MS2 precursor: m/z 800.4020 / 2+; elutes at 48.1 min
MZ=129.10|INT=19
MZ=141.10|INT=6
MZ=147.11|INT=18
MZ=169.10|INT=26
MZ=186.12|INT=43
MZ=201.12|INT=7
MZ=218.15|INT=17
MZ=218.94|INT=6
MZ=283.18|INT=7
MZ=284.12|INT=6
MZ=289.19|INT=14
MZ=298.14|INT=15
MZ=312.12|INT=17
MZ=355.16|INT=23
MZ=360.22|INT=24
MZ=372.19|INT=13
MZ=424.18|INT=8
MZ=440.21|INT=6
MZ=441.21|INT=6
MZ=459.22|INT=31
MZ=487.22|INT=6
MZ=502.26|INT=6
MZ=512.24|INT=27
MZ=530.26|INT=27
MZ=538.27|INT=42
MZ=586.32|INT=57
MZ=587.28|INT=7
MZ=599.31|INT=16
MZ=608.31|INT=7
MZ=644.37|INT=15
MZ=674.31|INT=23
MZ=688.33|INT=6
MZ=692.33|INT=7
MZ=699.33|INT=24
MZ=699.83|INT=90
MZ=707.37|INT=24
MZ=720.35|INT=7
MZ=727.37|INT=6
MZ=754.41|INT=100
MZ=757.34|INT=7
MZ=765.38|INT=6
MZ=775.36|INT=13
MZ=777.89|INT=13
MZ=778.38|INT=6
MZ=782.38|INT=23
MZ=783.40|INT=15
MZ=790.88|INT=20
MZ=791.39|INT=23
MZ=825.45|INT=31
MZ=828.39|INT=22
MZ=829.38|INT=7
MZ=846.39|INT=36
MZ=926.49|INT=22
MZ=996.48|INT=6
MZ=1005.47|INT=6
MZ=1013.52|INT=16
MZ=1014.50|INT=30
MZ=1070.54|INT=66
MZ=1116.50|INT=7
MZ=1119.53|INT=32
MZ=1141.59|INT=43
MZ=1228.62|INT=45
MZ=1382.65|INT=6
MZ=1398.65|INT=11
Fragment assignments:
147.11	y1 +K
218.15	y2 +A
289.19	y3 +A
360.22	y4 +A
586.32	y6 +PE
754.41	y8 +PA
825.45	y9 +A
926.49	y10 +T
1013.52	y11 +S
1070.54	y12 +G
1141.59	y13 +A
1228.62	y14 +S
372.19	b3 +[Carbamidomethyl]-ADK
459.22	b4 +S
530.26	b5 +A
587.28	b6 +G
674.31	b7 +S
775.36	b8 +T
846.39	b9 +A
1382.65	b15
129.10	y1-18
201.12	y2-17
727.37	y16-18^2
355.16	b3-17
441.21	b4-18
512.24	b5-18
757.34	b8-18
828.39	b9-18
829.38	b9-17
996.48	b11-18
502.26	a5
791.39	precursor-18^2
141.10	internal-AP-28
169.10	internal-AP
298.14	internal-APE
440.21	internal-PEAAA
Rank 1: [Carbamidomethyl]-ADKSAGSTAPAPEAAAK (very low, 35%) / ADK[Carbamidomethyl]SAGSTAPAPEAAAK (very low, 35%)
Too few site-determining ions to place the modification firmly.
Neutral mass: 1598.789 Da

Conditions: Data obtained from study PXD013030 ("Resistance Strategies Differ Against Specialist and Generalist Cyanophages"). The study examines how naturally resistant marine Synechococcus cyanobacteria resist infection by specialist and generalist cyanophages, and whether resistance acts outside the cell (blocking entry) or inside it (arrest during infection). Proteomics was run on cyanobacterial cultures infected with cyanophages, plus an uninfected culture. The sample: organism: Synechococcus; treatment: cyanophage infection. The peptides come from proteins digested with trypsin. Fragment spectra were generated by HCD and measured on Q Exactive.